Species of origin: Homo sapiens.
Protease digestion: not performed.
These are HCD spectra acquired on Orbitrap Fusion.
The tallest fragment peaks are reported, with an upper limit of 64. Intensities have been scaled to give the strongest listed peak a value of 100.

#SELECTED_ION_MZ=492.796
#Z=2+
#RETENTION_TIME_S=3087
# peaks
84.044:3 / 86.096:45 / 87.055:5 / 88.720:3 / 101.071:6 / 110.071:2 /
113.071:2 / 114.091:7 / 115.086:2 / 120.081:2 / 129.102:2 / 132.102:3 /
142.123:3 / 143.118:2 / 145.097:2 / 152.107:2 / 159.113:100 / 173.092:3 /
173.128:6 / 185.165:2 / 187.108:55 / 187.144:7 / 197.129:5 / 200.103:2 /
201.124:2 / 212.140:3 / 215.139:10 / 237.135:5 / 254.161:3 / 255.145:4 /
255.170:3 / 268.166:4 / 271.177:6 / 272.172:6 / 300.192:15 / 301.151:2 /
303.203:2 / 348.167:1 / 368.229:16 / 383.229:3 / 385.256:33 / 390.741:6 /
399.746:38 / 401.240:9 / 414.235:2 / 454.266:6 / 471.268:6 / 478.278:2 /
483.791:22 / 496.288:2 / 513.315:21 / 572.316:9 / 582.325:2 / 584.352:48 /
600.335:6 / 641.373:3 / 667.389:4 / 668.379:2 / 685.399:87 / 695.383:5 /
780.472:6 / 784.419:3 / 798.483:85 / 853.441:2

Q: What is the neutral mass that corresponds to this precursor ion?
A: Multiplying (m/z − 1.00728) by 2 gives a neutral mass of 983.577 Da.

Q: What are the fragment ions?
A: y1 132.102; y3 385.256; y4 513.315; y5 584.352; y6 685.399; y7 798.483; y7²⁺ 399.746; b2 187.108; b3 300.192; b4 401.240; b6 600.335; y1-H2O 114.091; y2-NH3 271.177; y3-NH3 368.229; y4-NH3 496.288; y6-H2O 667.389; y6-NH3 668.379; y7-H2O 780.472; y7-H2O²⁺ 390.741; b4-H2O 383.229; b5-H2O 454.266; b6-H2O 582.325; a2 159.113; p-H2O²⁺ 483.791; TA-CO internal 145.097; TA internal 173.092; LT-CO internal 187.144; LT-H2O internal 197.129; AQ internal 200.103; LT internal 215.139; PR internal 254.161; TAQ internal 301.151; LTAQ internal 414.235; immonium Q-NH3 84.044; immonium L/I 86.096; immonium Q 101.071

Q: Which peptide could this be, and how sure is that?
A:
  SVLTAQPRL 0.99

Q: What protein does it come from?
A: Elongation factor 2 (EEF2, P13639), residues 732 to 740.

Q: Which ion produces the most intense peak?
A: The ion at m/z 159.113 is a2, corresponding to the first 2 residues (SV), charge 1+, minus CO.

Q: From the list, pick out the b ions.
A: b2, b3, b4 and b6.

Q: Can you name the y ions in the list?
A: y1, y3, y4, y5, y6 and y7.